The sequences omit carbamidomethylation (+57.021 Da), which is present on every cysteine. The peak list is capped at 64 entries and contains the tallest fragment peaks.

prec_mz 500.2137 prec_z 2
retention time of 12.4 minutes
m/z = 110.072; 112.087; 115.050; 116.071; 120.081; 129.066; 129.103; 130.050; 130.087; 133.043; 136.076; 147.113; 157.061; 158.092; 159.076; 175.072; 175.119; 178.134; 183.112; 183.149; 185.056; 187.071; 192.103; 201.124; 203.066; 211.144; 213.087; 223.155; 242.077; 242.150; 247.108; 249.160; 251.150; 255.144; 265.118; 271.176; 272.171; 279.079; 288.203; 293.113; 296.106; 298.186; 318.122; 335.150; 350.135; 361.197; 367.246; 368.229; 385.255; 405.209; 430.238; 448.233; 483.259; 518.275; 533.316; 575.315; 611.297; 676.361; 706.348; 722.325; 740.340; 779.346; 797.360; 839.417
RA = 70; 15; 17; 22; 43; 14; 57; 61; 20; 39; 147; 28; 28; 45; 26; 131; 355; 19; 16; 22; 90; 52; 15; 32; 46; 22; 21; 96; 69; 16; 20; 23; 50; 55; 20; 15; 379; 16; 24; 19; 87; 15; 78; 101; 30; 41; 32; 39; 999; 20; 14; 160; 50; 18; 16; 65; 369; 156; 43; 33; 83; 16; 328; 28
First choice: DSGEYICR [0.50]; or DSGEYLCR [0.50]
These differ only by I and L, which have the same mass.
Neutral mass: 998.413 Da
Fragment assignments for the first candidate:
112.087 immonium R-NH3
133.043 immonium C(cam)
136.076 immonium Y
158.092 y1-NH3
159.076 internal-GE-CO
175.072 a2
175.119 y1
185.056 b2-H2O
187.071 internal-GE
203.066 b2
242.077 b3-H2O
265.118 internal-EY-CO
293.113 internal-EY
318.122 y2-NH3
335.150 y2
350.135 internal-GEY
448.233 y3
611.297 y4
722.325 y5-H2O
740.340 y5
779.346 y6-H2O
797.360 y6

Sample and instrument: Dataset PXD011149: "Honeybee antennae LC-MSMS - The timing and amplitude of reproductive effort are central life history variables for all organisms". The sample was sourced from Apis mellifera. Proteolysis: trypsin. MS used: Q Exactive.